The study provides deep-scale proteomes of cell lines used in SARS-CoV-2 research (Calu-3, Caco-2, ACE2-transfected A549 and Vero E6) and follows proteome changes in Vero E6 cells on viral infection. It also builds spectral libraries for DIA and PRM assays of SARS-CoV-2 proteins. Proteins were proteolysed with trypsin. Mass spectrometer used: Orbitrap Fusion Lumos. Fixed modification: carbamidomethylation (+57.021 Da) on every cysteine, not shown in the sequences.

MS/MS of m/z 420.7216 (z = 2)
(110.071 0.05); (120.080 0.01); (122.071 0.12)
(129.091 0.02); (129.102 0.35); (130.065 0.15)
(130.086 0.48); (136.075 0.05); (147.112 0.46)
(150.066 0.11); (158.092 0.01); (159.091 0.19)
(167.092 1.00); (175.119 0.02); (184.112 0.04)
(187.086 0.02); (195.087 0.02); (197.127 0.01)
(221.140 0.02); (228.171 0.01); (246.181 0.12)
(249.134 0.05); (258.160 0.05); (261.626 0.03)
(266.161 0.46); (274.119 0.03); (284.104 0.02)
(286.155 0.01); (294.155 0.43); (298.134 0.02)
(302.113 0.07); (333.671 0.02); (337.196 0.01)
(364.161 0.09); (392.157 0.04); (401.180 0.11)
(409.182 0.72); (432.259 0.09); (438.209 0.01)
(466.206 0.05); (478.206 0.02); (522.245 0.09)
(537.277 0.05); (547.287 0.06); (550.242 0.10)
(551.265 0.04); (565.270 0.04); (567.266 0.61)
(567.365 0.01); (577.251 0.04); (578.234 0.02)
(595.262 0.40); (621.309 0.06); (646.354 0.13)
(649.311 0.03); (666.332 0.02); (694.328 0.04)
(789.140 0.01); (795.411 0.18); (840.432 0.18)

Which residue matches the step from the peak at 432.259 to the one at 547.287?
The difference is 115.028, which corresponds to aspartate (D), residue mass 115.027.

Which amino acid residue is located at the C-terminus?
That is arginine (R).

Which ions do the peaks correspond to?
* 175.119 = y1 +R
* 432.259 = y3 +KE
* 547.287 = y4 +D
* 646.354 = y5 +V
* 195.087 = b2 +HG
* 294.155 = b3 +V
* 409.182 = b4 +D
* 537.277 = b5 +K
* 158.092 = y1-NH3
* 286.155 = y2-H2O
* 167.092 = a2
* 266.161 = a3
* 840.432 = parent
* 110.071 = Imm-H

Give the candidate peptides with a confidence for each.
1. HGVDKER (very likely, 90%)

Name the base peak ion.
Peak m/z 167.092 -> a2: the first 2 residues (HG), charge 1+, minus CO.